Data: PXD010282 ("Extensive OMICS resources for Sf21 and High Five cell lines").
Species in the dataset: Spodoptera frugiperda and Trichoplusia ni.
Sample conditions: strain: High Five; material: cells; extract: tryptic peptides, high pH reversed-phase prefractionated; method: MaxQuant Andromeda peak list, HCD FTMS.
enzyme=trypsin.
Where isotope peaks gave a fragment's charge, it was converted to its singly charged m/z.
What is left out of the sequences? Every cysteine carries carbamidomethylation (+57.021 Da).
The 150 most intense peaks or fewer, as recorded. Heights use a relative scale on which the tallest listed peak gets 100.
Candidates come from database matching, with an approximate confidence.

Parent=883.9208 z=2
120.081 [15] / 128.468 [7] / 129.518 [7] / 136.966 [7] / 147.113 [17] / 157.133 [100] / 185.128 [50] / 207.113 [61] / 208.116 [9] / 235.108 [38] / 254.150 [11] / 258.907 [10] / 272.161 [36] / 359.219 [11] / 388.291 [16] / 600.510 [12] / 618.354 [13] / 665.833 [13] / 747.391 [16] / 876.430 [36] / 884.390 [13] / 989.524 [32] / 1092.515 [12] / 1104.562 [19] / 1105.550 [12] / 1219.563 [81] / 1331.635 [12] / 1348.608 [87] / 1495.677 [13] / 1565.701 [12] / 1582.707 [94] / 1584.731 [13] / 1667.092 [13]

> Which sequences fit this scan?
AISFEDDLEEDDKLK (0.99)

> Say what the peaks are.
120.081 F immonium
147.113 y1
157.133 a2
185.128 b2
207.113 int SF-CO
208.116 int SF-CO+i
235.108 int SF
254.150 b3-H2O
272.161 b3
388.291 y3
618.354 y5
747.391 y6
876.430 y7
989.524 y8
1104.562 y9
1219.563 y10
1348.608 y11
1495.677 y12
1565.701 y13-NH3
1582.707 y13

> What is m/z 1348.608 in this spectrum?
The ion at m/z 1348.608 is y11, corresponding to the last 11 residues (EDDLEEDDKLK), charge 1+.

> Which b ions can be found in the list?
b2 and b3.

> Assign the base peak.
The ion a2 gives the peak at m/z 157.133; it corresponds to the first 2 residues (AI), charge 1+, minus CO.

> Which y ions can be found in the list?
y1, y3, y5, y6, y7, y8, y9, y10, y11, y12 and y13.